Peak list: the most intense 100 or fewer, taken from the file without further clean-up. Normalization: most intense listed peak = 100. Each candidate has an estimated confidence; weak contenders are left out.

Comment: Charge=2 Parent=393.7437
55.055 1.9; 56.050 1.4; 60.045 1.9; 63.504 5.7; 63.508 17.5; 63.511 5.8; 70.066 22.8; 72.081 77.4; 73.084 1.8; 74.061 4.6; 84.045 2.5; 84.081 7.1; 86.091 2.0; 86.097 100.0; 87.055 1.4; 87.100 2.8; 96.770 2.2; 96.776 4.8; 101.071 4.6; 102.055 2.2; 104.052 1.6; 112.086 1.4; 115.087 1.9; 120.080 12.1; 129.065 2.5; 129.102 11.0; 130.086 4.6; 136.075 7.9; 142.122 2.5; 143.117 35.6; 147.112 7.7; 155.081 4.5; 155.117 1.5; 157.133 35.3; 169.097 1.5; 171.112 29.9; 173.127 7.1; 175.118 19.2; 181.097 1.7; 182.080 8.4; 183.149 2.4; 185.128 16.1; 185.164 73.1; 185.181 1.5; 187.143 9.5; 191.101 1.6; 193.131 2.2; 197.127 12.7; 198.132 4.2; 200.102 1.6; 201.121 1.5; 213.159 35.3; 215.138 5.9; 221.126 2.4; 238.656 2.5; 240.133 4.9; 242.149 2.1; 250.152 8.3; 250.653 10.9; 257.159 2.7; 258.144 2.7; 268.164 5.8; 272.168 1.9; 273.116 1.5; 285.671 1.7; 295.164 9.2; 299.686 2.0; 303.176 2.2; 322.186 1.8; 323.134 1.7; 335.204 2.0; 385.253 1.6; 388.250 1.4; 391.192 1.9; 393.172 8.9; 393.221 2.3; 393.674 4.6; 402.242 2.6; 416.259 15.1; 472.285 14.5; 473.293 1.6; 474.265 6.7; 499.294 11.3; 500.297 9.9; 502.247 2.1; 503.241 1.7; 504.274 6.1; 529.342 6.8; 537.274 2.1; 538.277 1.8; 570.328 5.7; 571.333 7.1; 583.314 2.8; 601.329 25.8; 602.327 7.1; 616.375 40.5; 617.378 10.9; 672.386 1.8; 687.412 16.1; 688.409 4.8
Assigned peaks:
175.118 y1
303.176 y2
416.259 y3
529.342 y4
616.375 y5
687.412 y6
171.112 b2
258.144 b3
299.686 y5-H2O(2+)
335.204 y6-H2O(2+)
240.133 b3-H2O
143.117 a2
173.127 int. SL-CO
201.121 int. SL
242.149 int. LQ
60.045 imm. S
72.081 imm. V
84.045 imm. Q-NH3
86.097 imm. L/I
101.071 imm. Q
112.086 imm. R-NH3
73.084 imm. V M+1
87.100 imm. L/I M+1
617.378 y5 M+1
688.409 y6 M+1
Peptide candidates:
1. VASLLQR, 98%
PTMs: none | Elemental formula: C34H63N11O10 | Monoisotopic mass: 785.4759 Da | Precursor mass error: -3.9 ppm | Intensity explained: 43% | Bond coverage: 6 of 6 | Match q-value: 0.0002 | Observed mass: 785.473 Da

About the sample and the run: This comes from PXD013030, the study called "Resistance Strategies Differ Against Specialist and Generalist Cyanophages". The study examines how naturally resistant marine Synechococcus cyanobacteria resist infection by specialist and generalist cyanophages, and whether resistance acts outside the cell (blocking entry) or inside it (arrest during infection). Proteomics was run on cyanobacterial cultures infected with cyanophages, plus an uninfected culture. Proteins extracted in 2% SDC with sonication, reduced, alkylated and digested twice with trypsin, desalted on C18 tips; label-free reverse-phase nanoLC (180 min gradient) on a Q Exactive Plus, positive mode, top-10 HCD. Sample details: organism: Synechococcus; treatment: cyanophage infection. Protease: trypsin. Fragmentation technique: HCD.